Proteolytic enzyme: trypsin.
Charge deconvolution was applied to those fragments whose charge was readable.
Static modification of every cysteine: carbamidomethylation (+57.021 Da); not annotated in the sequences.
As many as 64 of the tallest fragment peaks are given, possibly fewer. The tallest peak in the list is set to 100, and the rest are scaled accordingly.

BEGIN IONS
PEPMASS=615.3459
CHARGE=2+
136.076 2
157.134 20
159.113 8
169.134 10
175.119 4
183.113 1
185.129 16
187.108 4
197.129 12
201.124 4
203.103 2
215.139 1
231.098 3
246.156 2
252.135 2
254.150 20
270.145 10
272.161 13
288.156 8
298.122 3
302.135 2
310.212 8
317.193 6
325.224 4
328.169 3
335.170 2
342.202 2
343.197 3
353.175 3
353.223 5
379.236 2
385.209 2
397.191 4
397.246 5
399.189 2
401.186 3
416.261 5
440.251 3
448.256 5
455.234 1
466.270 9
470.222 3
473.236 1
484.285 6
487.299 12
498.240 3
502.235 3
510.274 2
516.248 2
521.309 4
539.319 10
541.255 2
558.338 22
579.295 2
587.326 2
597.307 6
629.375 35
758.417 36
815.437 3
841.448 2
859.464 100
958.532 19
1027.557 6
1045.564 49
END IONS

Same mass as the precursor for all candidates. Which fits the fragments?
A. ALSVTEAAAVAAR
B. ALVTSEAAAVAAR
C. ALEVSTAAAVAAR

A (ALSVTEAAAVAAR).

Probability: 99%
Fragment annotation: 175.119 y1, 246.156 y2, 317.193 y3, 416.261 y4, 487.299 y5, 558.338 y6, 629.375 y7, 758.417 y8, 859.464 y9, 958.532 y10, 1045.564 y11, 185.129 b2, 272.161 b3, 841.448 y9-H2O, 1027.557 y11-H2O, 254.150 b3-H2O, 157.134 a2, 159.113 int(SV-CO), 183.113 int(LS-H2O), 187.108 int(SV), 201.124 int(LS), 203.103 int(TE-CO), 231.098 int(TE), 270.145 int(SVT-H2O), 288.156 int(SVT), 302.135 int(TEA)